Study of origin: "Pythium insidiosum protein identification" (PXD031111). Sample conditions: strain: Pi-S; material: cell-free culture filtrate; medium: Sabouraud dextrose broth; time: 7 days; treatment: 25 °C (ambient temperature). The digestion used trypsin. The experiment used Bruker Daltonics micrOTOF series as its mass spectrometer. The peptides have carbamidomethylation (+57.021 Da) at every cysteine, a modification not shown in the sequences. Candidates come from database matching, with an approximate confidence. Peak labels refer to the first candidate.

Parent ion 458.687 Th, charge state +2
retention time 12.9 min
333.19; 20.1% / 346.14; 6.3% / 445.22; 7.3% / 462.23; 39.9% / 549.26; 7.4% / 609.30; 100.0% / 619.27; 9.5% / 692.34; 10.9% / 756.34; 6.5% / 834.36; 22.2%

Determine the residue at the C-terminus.
Arginine, written R.

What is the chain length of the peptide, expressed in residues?
Its length is 7 residues.

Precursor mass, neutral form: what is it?
915.359 Da; that is (m/z − 1.00728) times 2.

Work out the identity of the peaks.
333.19 [y3], 462.23 [y4], 609.30 [y5], 756.34 [y6]

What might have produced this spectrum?
CM(ox)FESAR
Estimated probability: 99%

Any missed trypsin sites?
There are none.

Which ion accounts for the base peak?
m/z: 609.30 | Ion: y5 | Description: the last 5 residues (FESAR), charge 1+